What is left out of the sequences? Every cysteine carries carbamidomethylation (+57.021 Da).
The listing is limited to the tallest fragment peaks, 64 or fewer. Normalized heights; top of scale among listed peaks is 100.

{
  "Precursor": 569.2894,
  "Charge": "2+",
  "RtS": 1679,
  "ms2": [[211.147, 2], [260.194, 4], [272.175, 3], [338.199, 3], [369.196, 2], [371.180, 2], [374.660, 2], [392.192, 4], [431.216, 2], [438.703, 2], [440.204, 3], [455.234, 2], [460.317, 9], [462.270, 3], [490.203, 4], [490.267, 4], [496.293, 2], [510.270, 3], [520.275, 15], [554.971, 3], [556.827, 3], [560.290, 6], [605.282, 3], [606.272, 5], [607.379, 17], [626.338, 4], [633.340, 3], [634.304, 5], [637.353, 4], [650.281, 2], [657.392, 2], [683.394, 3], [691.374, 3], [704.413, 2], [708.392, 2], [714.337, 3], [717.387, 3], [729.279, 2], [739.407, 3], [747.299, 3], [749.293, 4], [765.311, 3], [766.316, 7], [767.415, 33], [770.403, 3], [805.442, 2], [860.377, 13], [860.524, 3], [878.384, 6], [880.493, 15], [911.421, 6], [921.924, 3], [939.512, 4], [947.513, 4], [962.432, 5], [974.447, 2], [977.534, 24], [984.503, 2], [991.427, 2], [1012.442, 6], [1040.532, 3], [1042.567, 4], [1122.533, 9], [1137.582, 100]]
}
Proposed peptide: CPLCFSILK (confidence 0.99)
Elemental formula: C51H84N12O13S2; Calculated mass: 1136.5722 Da; Precursor error: -7.0 ppm; Matched intensity: 57%; Cleavages seen: 7 of 8; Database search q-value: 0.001; Protein: Activity-dependent neuroprotector homeobox protein (Adnp, Q9Z103); Protein's organism: Mus musculus; Neutral mass: 1136.564 Da; Specificity: one end was not made by the enzyme
Peak assignments: 1137.582: precursor, 767.415: y6, 977.534: y8, 607.379: y5, 880.493: y7, 860.377: b7-H2O, 460.317: y4, 878.384: b7, 560.290: precursor-H2O^2+, 260.194: y2, 765.311: b6, 747.299: b6-H2O, 371.180: b3

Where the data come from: The analysed material came from Mus musculus. Sample details: extract: BONCAT-labelled protein enrichment (DBCO beads). Cleavage enzyme: trypsin. These spectra were measured on timsTOF Pro.